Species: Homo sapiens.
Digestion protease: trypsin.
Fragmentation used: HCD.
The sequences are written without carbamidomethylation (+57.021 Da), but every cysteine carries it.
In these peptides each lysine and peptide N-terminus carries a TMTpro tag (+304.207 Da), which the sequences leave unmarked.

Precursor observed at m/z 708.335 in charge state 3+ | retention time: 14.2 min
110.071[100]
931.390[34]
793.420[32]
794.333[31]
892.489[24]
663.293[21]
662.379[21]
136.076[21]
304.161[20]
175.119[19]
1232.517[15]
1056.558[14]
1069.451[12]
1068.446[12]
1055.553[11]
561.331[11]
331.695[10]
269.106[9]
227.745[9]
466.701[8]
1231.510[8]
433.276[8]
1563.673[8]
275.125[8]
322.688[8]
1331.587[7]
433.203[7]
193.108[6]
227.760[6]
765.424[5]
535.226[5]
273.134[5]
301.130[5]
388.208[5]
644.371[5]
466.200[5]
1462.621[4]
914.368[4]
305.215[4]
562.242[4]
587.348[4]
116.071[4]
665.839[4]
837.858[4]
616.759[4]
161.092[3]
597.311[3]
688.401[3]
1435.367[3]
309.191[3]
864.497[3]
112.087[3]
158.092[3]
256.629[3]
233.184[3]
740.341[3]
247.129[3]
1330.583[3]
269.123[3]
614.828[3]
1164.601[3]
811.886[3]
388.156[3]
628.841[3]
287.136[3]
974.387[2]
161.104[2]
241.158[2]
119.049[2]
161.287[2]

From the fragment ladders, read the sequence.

Given a precursor m/z of 708.335 and a charge of 3+, the neutral mass equals 2121.983 Da.

y-ion series, C-terminus onward, starting at 19.018 (water plus a proton):
y1 175.119: +156.101 = R
y2 304.161: +129.042 = E
y3 433.203: +129.042 = E
y4 562.242: +129.039 = E
y5 663.293: +101.051 = T
y6 794.333: +131.040 = M
y7 931.390: +137.057 = H
y8 1068.446: +137.056 = H
y9 1231.510: +163.064 = Y
y10 1330.583: +99.073 = V
Gap from the last y ion to MH+: 792.41 = unidentified residues

b ions, from the N-terminus, starting at a proton (1.007):
b1 433.276: +432.269 = Q with the terminal +304.21
b2 561.331: +128.055 = Q
b3 662.379: +101.048 = T
b4 793.420: +131.041 = M
b5 892.489: +99.069 = V
b6 1055.553: +163.064 = Y

The peptide assignment is QQTMVYHHMTEEER, for which the calculated mass is 2121.990 Da.

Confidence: 0.99
Annotation: 110.071 Imm-H, 931.390 y7, 793.420 b4, 794.333 y6, 892.489 b5, 663.293 y5, 662.379 b3, 136.076 Imm-Y, 304.161 y2, 175.119 y1, 1069.451 y8 iso1, 1068.446 y8, 1055.553 b6, 561.331 b2, 269.106 internal-HM, 1231.510 y9, 433.276 b1, 275.125 internal-HH, 433.203 y3, 765.424 a4, 273.134 internal-YH-CO, 301.130 internal-YH, 644.371 b3-H2O, 466.200 y7(2+), 914.368 y7-NH3, 305.215 whole tag, 562.242 y4, 864.497 a5, 112.087 Imm-R-NH3, 158.092 y1-NH3, 247.129 internal-HH-CO, 1330.583 y10, 287.136 y2-NH3